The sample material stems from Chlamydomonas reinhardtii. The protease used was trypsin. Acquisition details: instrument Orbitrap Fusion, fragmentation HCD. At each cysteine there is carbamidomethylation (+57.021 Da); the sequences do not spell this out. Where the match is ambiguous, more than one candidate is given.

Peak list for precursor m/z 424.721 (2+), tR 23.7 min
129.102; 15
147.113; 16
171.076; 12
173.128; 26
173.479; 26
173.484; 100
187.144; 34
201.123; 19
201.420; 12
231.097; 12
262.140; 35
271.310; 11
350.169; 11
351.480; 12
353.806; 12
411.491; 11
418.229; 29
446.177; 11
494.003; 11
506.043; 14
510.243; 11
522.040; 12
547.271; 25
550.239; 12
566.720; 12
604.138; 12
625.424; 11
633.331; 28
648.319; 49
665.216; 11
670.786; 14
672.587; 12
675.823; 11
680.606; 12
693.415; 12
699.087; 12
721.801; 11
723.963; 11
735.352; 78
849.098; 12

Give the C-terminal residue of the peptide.
Residue: lysine (K).

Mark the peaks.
{"y1 +K": 147.113, "y2 +D": 262.140, "y4 +GV": 418.229, "y5 +E": 547.271, "y6 +T": 648.319, "y7 +S": 735.352, "b2 +LS": 201.123, "y1-H2O": 129.102, "a2": 173.128}

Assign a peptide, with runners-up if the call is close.
LSTEGVDK
ID confidence: confident, 99%

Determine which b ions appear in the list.
b2.

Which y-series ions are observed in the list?
y1, y2, y4, y5, y6 and y7.

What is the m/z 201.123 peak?
Identity of m/z 201.123: b2 - the first 2 residues (LS), charge 1+.

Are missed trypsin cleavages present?
The peptide contains none.